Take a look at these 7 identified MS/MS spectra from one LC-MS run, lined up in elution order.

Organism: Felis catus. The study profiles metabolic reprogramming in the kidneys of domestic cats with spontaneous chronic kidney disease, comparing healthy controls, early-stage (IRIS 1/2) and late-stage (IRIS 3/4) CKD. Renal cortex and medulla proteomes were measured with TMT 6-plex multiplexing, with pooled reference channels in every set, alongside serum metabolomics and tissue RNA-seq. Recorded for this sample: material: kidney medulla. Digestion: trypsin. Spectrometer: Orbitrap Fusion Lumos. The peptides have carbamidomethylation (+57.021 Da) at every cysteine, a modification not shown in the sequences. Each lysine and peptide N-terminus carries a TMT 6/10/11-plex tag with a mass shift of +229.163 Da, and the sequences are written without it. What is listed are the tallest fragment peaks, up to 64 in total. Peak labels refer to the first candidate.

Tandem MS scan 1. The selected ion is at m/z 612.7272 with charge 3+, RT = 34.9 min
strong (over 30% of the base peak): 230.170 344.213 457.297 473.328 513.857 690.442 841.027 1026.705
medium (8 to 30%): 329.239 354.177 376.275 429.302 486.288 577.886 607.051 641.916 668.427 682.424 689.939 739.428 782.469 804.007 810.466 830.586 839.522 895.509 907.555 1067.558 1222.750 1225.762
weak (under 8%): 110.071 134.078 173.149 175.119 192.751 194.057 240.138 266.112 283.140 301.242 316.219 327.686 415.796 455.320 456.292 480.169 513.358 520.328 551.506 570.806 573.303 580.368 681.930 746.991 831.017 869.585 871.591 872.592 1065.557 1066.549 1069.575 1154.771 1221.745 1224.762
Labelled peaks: 376.275 [y1 +K]; 473.328 [y2 +P]; 830.586 [y3 +K]; 415.796 [y3^2]; 1026.705 [y5 +PV]; 513.857 [y5^2]; 1154.771 [y7 +GA]; 577.886 [y7^2]; 641.916 [y8^2 +Q]; 690.442 [y9^2 +P]; 344.213 [b1 +N]; 457.297 [b2 +I]; 739.428 [b5 +PQG]; 810.466 [b6 +A]; 682.424 [b9^2 +PVK]; 455.320 [y2-H2O]; 681.930 [y9-NH3^2]; 316.219 [a1]; 429.302 [a2]; 782.469 [a6]; 607.051 [parent-NH3^3]; 283.140 [PQG internal]; 354.177 [PQGA internal]; 230.170 [intact tag]
Assignment: NIPQGAPVKPK (99%)
Species: Felis catus; Precursor neutral mass: 1835.160 Da

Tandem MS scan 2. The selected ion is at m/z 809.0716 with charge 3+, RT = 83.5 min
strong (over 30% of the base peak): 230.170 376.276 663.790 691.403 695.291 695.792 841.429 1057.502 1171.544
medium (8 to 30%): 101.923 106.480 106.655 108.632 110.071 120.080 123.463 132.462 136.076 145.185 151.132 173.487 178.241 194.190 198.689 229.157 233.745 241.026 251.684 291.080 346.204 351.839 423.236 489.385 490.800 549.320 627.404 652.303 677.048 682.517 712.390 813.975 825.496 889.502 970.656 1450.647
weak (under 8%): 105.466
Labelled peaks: 376.276 [y1 +K]; 691.403 [y4 +PAM(ox)]; 346.204 [y4^2]; 889.502 [y6 +PT]; 549.320 [b3 +VGY]; 712.390 [b4 +Y]; 841.429 [b5 +E]; 1057.502 [b7 +TD]; 1171.544 [b8 +N]; 627.404 [y4-CH4SO]; 136.076 [imm Y]; 230.170 [intact tag]
Assignment: VGYYETDNYTTPTPAM(ox)K (99%)
Species: Felis catus; Precursor neutral mass: 2424.193 Da

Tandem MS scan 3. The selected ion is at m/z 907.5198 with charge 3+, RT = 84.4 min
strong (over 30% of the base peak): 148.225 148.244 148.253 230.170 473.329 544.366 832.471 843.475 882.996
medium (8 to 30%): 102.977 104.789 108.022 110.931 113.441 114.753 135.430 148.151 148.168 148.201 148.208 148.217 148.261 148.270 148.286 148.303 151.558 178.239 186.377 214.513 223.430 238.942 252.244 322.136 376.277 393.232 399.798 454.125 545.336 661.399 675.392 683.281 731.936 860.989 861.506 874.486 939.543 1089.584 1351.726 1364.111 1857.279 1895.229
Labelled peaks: 376.277 [y1 +K]; 473.329 [y2 +P]; 544.366 [y3 +A]; 843.475 [y6 +PSD]; 545.336 [b6^2]; 675.392 [b8^2 +PY]; 731.936 [b9^2 +I]; 832.471 [b11^2 +SN]; 882.996 [b12^2 +T]; 939.543 [b13^2 +L]; 874.486 [b12-NH3^2]; 230.170 [intact tag]
Assignment: SNTISKPYISNTLPSDAPK (99%)
Species: Felis catus; Precursor neutral mass: 2719.538 Da

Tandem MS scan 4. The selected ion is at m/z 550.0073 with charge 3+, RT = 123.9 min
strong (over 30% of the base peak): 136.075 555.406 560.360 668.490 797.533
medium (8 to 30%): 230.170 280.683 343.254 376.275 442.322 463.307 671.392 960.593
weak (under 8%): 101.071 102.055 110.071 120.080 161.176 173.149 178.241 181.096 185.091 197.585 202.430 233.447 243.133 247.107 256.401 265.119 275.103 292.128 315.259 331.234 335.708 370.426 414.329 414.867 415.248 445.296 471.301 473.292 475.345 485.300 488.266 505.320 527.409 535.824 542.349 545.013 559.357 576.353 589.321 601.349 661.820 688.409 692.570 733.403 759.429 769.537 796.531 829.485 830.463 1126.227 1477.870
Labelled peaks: 376.275 [y1 +K]; 463.307 [y2 +S]; 560.360 [y3 +P]; 280.683 [y3^2]; 343.254 [b1 +I]; 442.322 [b2 +V]; 555.406 [b3 +I]; 668.490 [b4 +L]; 797.533 [b5 +E]; 960.593 [b6 +Y]; 445.296 [y2-H2O]; 542.349 [y3-H2O]; 671.392 [y4-NH3]; 335.708 [y4-H2O^2]; 315.259 [a1]; 414.329 [a2]; 527.409 [a3]; 769.537 [a5]; 185.091 [PS internal]; 243.133 [LE internal]; 292.128 [YQ internal]; 101.071 [imm Q]; 102.055 [imm E]; 136.075 [imm Y]; 230.170 [intact tag]
Assignment: IVILEYQPSK (99%)
Species: Felis catus; Precursor neutral mass: 1647.000 Da

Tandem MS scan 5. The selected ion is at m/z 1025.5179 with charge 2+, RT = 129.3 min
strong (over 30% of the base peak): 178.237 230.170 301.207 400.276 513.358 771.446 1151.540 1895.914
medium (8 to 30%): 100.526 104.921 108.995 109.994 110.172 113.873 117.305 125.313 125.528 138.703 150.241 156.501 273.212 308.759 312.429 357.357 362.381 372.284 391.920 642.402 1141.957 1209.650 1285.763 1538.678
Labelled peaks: 1151.540 [y9]; 301.207 [b1 +A]; 400.276 [b2 +V]; 513.358 [b3 +I]; 642.402 [b4 +E]; 771.446 [b5 +E]; 273.212 [a1]; 372.284 [a2]; 230.170 [intact tag]
Assignment: AVIEEQPALCEVFCR (90%)
Species: Felis catus; Precursor neutral mass: 2049.021 Da

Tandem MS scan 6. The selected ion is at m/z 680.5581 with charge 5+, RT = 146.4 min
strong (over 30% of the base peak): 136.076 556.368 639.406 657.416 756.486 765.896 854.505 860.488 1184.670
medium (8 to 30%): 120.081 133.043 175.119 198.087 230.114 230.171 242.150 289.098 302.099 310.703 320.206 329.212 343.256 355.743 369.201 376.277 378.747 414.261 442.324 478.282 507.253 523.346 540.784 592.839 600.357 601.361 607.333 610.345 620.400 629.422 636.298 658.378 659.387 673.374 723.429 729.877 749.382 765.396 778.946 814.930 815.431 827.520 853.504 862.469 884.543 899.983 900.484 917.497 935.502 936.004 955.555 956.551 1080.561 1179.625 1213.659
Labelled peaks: 175.119 [y1 +R]; 369.201 [y3 +GH]; 610.345 [y5 +LQ]; 723.429 [y6 +L]; 860.488 [y7 +H]; 1184.670 [y10 +PNL]; 592.839 [y10^2]; 729.877 [y12^2 +CN]; 765.396 [y13^2 +A]; 814.930 [y14^2 +V]; 899.983 [y16^2 +GL]; 935.502 [y17^2 +A]; 343.256 [b1 +L]; 442.324 [b2 +V]; 556.368 [b3 +N]; 657.416 [b4 +T]; 756.486 [b5 +V]; 827.520 [b6 +A]; 884.543 [b7 +G]; 956.551 [y8-NH3]; 639.406 [b4-H2O]; 629.422 [a4]; 242.150 [LQ internal]; 289.098 [AGC internal]; 302.099 [ADD internal]; 478.282 [NLHL internal]; 133.043 [imm C(cam)]; 230.171 [intact tag]; 765.896 [y13^2 iso1]; 815.431 [y14^2 iso1]; 900.484 [y16^2 iso1]; 936.004 [y17^2 iso1]
Assignment: LVNTVAGCADDALAGLVACNPNLHLLQGHR (99%)
Species: Felis catus; Precursor neutral mass: 3397.754 Da

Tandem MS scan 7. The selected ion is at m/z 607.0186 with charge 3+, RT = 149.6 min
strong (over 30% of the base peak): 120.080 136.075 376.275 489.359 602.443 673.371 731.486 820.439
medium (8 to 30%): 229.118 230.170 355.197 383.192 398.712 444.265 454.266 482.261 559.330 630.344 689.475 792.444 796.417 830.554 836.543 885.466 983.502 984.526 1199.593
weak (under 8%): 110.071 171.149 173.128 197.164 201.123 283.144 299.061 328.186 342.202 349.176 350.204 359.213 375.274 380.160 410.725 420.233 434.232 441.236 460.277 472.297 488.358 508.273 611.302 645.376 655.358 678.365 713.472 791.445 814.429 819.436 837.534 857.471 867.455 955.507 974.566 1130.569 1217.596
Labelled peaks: 376.275 [y1 +K]; 489.359 [y2 +I]; 602.443 [y3 +I]; 689.475 [y4 +S]; 836.543 [y5 +F]; 359.213 [b1 +E]; 472.297 [b2 +L]; 559.330 [b3 +S]; 673.371 [b4 +N]; 820.439 [b5 +F]; 983.502 [b6 +Y]; 1130.569 [b7 +F]; 1217.596 [b8 +S]; 655.358 [b4-H2O]; 1199.593 [b8-H2O]; 645.376 [a4]; 792.444 [a5]; 955.507 [a6]; 173.128 [LS-CO internal]; 201.123 [LS internal]; 120.080 [imm F]; 136.075 [imm Y]; 230.170 [intact tag]
Assignment: ELSNFYFSIIK (99%)
Species: Felis catus; Precursor neutral mass: 1818.034 Da